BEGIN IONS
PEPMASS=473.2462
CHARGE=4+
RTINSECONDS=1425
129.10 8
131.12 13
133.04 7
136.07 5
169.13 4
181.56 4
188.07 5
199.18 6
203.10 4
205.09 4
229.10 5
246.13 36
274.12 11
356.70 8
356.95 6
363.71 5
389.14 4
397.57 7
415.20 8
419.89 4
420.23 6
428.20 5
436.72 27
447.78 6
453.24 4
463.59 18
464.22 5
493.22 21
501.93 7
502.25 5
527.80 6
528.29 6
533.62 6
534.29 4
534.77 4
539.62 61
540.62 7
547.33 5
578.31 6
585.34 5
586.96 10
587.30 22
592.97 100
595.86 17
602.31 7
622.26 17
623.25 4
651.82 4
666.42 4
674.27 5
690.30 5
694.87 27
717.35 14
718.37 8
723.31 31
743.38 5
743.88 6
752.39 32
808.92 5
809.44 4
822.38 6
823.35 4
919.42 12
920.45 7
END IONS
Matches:
1. LC[Carbamidomethyl]LDGKRKPVTEARSC[Carbamidomethyl] [99%]
Mods: carbamidomethylation on C2 and carbamidomethylation on C16
Elemental formula: C77H136N26O25S2
Precursor error: -2.9 ppm
Intensity explained: 55%
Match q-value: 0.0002
Protein's organism: Homo sapiens
Observed mass: 1888.956 Da
Explained peaks: 133.04: Imm-C(cam) | 246.13: a2 | 274.12: b2 | 463.59: y12+++ | 493.22: y4 | 501.93: y13+++ | 539.62: y14+++ | 592.97: y15+++ | 622.26: y5 | 694.87: y12++ | 723.31: y6 | 743.38: y13-H2O++ | 743.88: y13-NH3++ | 752.39: y13++ | 808.92: y14++ | 822.38: y7 | 919.42: y8

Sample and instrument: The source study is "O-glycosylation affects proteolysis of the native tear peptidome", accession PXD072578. Taxonomy: Homo sapiens. Sample conditions: material: tear fluid; extract: endogenous peptides (10 kDa filtrate). The peptides were measured without protease digestion. Run on Orbitrap Eclipse, fragmented with HCD.